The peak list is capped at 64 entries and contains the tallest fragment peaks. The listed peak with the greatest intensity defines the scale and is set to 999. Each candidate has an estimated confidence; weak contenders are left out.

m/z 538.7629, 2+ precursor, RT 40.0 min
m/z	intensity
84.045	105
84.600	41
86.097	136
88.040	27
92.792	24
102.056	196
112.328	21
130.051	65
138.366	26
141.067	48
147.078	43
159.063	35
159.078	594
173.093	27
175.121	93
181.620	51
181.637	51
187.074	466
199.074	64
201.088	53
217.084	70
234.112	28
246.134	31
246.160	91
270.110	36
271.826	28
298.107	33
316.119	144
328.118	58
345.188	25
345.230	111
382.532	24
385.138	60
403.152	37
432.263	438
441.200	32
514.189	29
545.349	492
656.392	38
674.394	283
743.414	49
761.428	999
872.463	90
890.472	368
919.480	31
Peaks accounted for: [(761.43, "y7+"), (159.08, "a2+"), (545.35, "y5+"), (187.07, "b2+"), (432.26, "y4+"), (890.47, "y8+"), (674.39, "y6+"), (102.06, "Imm-E"), (316.12, "b3+"), (86.10, "Imm-L/I"), (345.23, "y3+"), (84.05, "Imm-E-H2O"), (175.12, "y1+"), (246.16, "y2+"), (872.46, "y8-H2O+"), (217.08, "int. ES"), (199.07, "int. ES-H2O"), (385.14, "b4-H2O+"), (201.09, "int. AE"), (743.41, "y7-H2O+"), (403.15, "b4+"), (298.11, "b3-H2O+"), (514.19, "b5-H2O+"), (88.04, "a1+")]
Interpretation: DAESELSVAR
Est. probability: 99%
Other contenders: -
Molecular formula: C43H73N13O19 | Share of listed intensity explained: 87% | Bonds covered: 8 of 9 | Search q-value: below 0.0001 | Measured neutral mass: 1075.511 Da | Order taken from the database: D1-A2

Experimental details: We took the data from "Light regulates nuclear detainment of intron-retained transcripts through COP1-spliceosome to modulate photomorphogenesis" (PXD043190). Sample source (organism): Arabidopsis thaliana. Sample details: genotype: DCS2 overexpression (YFP tag); treatment: immunoprecipitation bait DCS2 (YFP tag). Peptides were generated by digestion with trypsin. Measured on Orbitrap Fusion (HCD).